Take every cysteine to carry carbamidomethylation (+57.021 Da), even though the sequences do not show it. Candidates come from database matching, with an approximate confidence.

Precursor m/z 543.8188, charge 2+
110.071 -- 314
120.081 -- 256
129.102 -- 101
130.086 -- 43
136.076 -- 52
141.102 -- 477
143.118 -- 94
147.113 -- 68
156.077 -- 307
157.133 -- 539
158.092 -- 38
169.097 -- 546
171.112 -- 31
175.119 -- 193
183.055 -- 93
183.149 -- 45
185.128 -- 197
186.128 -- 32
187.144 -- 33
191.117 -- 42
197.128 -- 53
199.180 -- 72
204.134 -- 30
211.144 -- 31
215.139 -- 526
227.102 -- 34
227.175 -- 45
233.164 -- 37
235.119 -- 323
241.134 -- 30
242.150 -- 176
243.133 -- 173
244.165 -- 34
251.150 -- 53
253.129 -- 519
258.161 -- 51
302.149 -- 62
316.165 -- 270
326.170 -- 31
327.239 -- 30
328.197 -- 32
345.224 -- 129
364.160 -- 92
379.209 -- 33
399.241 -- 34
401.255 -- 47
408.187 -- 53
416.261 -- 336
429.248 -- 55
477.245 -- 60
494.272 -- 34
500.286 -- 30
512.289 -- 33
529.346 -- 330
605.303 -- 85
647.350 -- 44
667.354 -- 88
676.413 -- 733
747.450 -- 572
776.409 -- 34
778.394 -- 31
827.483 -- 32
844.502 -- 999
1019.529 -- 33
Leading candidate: LEPAFLAGLR
Est. probability: 0.99
Mass error: -0.3 ppm | Explained intensity: 68% | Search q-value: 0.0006 | Order not shown by the fragments: L1-E2, G8-L9
Peaks accounted for: [(175.119, "y1"), (345.224, "y3"), (416.261, "y4"), (529.346, "y5"), (676.413, "y6"), (747.450, "y7"), (844.502, "y8"), (243.133, "b2"), (158.092, "y1-NH3"), (328.197, "y3-NH3"), (827.483, "y8-NH3"), (215.139, "a2"), (141.102, "PA-CO internal"), (143.118, "GL-CO internal"), (157.133, "LA-CO internal"), (169.097, "PA internal"), (171.112, "GL internal"), (185.128, "LA internal"), (227.102, "EP internal"), (242.150, "LAG internal"), (316.165, "PAF internal"), (429.248, "PAFL internal"), (500.286, "PAFLA internal"), (120.081, "imm F")]

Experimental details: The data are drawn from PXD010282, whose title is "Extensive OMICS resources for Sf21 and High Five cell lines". The study's record names Spodoptera frugiperda and Trichoplusia ni. Conditions of this sample: strain: Sf21; material: cells; extract: tryptic peptides, high pH reversed-phase prefractionated; method: MaxQuant Andromeda peak list, HCD FTMS. Digestion enzyme: trypsin. Processing: isotope clusters collapsed and converted to charge 1; other peaks left as measured.